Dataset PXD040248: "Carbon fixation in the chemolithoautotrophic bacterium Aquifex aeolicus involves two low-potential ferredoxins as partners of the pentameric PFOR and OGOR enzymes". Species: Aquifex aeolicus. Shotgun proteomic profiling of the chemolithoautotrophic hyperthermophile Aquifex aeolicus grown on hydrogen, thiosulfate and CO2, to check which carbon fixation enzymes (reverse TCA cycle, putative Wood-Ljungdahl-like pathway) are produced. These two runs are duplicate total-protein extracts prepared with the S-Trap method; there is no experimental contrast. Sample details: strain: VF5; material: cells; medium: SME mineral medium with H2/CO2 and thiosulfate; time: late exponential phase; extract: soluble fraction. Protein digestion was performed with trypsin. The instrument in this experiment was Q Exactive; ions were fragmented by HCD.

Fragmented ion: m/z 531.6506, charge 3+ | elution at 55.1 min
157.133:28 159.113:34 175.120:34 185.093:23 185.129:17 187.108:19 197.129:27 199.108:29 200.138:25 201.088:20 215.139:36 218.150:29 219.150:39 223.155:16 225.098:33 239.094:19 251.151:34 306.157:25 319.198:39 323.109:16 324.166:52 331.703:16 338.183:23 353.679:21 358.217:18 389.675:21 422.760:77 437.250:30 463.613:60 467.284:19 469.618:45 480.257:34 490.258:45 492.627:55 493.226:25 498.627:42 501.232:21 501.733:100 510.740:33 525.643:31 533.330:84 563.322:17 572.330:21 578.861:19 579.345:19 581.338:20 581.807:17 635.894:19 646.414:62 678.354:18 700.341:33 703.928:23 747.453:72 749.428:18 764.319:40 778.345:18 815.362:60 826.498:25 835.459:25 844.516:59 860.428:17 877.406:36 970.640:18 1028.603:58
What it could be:
1. VSHLKPSPTLTITAK	0.99
PTMs: none | Precursor error: +0.1 ppm | Bond coverage: 13 of 14 | Protein match: Probable aspartate/prephenate aminotransferase (aspC, O67781) | Neutral mass: 1591.930 Da | Stretches of unproven order: A14-K15
Annotated peaks:
mz,ion
159.113,a2
187.108,b2
200.138,y2-H2O
218.150,y2
306.157,b3-H2O
319.198,y3
324.166,b3
331.703,b6^2
338.183,SHL internal
422.760,y8^2
437.250,b4
469.618,y13^3
498.627,y14^3
525.643,parent-H2O^3
533.330,y5
572.330,b11-H2O^2
581.338,b11^2
646.414,y6
703.928,y13^2
747.453,y7
749.428,b7
826.498,y8-H2O
844.516,y8
1028.603,y10